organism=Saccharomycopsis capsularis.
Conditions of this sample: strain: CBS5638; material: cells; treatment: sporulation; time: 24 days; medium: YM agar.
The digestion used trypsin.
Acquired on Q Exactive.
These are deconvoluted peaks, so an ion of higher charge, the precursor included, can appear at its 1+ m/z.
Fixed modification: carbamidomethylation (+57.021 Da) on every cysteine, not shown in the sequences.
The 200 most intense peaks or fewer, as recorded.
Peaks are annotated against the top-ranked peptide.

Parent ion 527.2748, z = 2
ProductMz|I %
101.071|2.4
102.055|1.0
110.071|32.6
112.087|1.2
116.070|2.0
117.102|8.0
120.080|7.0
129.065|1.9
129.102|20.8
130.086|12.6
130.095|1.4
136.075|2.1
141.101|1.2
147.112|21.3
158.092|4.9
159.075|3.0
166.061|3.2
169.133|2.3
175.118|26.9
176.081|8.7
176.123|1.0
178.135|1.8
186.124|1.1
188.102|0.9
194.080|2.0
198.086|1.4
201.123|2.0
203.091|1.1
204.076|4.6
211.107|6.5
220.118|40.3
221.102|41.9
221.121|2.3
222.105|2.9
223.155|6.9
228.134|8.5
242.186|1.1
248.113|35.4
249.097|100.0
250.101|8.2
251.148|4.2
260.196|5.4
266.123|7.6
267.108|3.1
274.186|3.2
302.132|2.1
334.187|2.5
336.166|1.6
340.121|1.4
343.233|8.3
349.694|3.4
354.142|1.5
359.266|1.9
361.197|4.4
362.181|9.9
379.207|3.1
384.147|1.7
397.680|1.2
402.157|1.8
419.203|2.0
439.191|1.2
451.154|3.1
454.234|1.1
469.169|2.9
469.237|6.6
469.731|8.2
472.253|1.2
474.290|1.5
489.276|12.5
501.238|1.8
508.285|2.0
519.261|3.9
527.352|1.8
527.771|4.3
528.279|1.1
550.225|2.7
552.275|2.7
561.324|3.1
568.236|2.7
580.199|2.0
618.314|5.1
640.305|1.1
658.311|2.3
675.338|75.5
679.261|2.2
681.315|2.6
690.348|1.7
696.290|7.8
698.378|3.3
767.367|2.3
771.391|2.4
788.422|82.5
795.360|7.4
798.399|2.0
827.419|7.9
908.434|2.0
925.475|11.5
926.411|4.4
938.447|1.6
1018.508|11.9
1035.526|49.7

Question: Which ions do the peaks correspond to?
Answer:
101.071,a1
110.071,immonium H
129.102,y1-H2O
130.086,y1-NH3
147.112,y1
223.155,int HL-CO
242.186,y2-H2O
248.113,b2-H2O
249.097,b2-NH3
250.101,b2-NH3 isotope
251.148,int HL
260.196,y2
266.123,b2
361.197,b3-H2O
362.181,b3-NH3
379.207,b3
397.680,b6^2
454.234,y7-H2O^2
658.311,y5-NH3
675.338,y5
771.391,y6-NH3
788.422,y6
925.475,y7

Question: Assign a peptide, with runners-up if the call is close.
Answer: QHLWNDLK
Probability correct: 0.99

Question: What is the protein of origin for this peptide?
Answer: Peroxin-3 (DASC09_046770, A0AAV5QRZ3, Saccharomycopsis crataegensis), residues 147 to 154.